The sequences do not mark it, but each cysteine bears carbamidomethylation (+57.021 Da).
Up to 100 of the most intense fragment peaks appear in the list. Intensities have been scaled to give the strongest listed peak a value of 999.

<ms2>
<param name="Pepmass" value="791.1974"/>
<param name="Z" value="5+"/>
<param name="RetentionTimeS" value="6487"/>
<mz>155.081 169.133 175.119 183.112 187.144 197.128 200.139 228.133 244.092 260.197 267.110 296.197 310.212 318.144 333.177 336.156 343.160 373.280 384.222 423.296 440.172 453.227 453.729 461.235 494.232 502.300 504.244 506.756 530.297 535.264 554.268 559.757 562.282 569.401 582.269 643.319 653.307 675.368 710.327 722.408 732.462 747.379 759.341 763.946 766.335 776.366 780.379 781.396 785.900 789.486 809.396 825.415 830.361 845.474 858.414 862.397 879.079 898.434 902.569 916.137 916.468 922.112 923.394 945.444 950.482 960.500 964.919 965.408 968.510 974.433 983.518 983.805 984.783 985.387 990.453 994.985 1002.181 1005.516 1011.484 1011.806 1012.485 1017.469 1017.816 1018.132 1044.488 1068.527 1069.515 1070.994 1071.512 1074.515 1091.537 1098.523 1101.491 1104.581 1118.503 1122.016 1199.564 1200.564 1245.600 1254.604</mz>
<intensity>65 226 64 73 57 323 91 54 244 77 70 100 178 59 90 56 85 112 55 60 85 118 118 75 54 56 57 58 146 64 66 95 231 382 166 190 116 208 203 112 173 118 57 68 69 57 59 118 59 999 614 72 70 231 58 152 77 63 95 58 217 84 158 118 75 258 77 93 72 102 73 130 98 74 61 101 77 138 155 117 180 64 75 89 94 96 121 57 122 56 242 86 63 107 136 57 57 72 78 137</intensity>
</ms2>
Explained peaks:
260.197: y2 +IK
373.280: y3 +L
187.144: y3++
569.401: y5 +PV
732.462: y6 +Y
789.486: y7 +G
902.569: y8 +I
453.227: b4
582.269: b5 +E
653.307: b6 +A
710.327: b7 +G
809.396: b8 +V
453.729: b9++ +P
1005.516: b10 +V
1104.581: b11 +V
1044.488: b20++
879.079: b25+++
945.444: b28+++ +GAA
1017.469: b30+++ +DT
781.396: a8
228.133: internal AGV
296.197: internal VPV
310.212: internal PVL
318.144: internal PGY
423.296: internal PVLI
Best hit: ALMHEAGVPVVPGYHGDNQDPEHLAGAADTIGYPVLIK (0.90)
Molecular formula: C177H271N47O54S; Theoretical neutral mass: 3950.9625 Da; Precursor error: -3.0 ppm; Explained intensity: 36%; Backbone bonds with an ion: 17 of 37; Source protein: Methylcrotonyl-CoA carboxylase, alpha subunit (mccA, Q5LPR0); Residues: 121-158; Organism: Ruegeria pomeroyi; Measured neutral mass: 3950.951 Da; Order not fixed by the main ion series: A1-H4, P12-D20, P21-A25, G26-A28, D29-T30, P34-V35, I37-K38
Further peaks fit a co-eluting peptide: DQVKDFEQQYMDGLITQGEK, charge 3, m/z 791.37; its peaks: b2 244.092, y3 333.177, b3 343.160, y4 461.235, y5 562.282, y6 675.368, y8 845.474, b7 862.397, y9 960.500, b8 990.453, y10 1091.537, b9 1118.503, y11 1254.604

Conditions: The study's record names Alteromonas macleodii and Ruegeria pomeroyi DSS-3. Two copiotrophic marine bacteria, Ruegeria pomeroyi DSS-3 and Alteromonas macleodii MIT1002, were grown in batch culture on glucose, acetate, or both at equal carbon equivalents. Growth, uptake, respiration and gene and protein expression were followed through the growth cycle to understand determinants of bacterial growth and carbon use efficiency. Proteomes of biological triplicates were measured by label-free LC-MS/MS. Experimental condition: strain: DSS-3; material: cells; medium: acetate. Protein digestion was performed with trypsin. Instrument | Orbitrap Fusion.